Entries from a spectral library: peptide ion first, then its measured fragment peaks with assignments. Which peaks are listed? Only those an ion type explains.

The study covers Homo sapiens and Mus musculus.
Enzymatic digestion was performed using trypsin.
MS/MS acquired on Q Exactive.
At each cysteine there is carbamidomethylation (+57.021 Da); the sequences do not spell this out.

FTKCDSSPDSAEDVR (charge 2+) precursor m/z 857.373
133.042|0.068 imm(C(cam))
175.119|0.220 y(1)
212.141|0.054 int(TK-H2O)
221.127|0.095 a(2)
230.148|0.153 int(TK)
249.122|0.077 b(2)
274.187|1.000 y(2)
359.204|0.079 b(3)-H2O
377.216|0.094 b(3)
389.214|0.058 y(3)
537.247|0.188 b(4)
652.276|0.098 b(5)
676.325|0.245 y(6)
733.311|0.529 y(13)²⁺
739.303|0.068 b(6)
783.839|0.133 y(14)²⁺
826.339|0.081 b(7)
848.370|0.200 prec-H2O²⁺
848.859|0.279 prec-NH3²⁺
888.405|0.581 y(8)
975.429|0.259 y(9)
1038.414|0.093 b(9)
1062.463|0.340 y(10)
1177.488|0.369 y(11)
1337.523|0.655 y(12)
1440.557|0.186 b(13)
1465.604|0.106 y(13)
Certainty: firm